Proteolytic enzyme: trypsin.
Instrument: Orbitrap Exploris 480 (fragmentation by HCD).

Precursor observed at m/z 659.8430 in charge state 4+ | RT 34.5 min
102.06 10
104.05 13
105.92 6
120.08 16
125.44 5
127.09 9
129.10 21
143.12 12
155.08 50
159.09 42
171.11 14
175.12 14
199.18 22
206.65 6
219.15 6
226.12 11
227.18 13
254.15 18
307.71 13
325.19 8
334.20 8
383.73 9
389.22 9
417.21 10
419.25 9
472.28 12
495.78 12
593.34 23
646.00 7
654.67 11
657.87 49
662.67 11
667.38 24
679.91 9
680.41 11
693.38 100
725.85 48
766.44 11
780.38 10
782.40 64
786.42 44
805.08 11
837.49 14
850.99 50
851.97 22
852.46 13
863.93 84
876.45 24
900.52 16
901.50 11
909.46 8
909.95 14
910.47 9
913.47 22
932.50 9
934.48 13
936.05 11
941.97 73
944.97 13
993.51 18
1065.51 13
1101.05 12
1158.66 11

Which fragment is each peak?
- 102.06: imm(E)
- 104.05: imm(M)
- 127.09: a2
- 155.08: b2
- 159.09: imm(W)
- 175.12: y1
- 226.12: b3
- 325.19: int(PLN)
- 472.28: y8++
- 593.34: y10++
- 657.87: y11++
- 662.67: y17+++
- 693.38: y12++
- 786.42: y13++
- 909.46: y15++
- 934.48: b10
- 944.97: y16++
- 993.51: y17++
- 1065.51: b11
- 1101.05: y19++

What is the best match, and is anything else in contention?
GPAPLNTPADMWAELENAKGEIRR
P(correct): 0.99

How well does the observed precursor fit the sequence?
Calculated m/z: 659.8367; error: +9.6 ppm.

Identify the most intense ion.
m/z 693.38 is due to y12++, that is, the last 12 residues (AELENAKGEIRR), charge 2+.

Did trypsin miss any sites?
The sequence shows 2: after K19 and R23.

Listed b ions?
b2, b3, b10 and b11.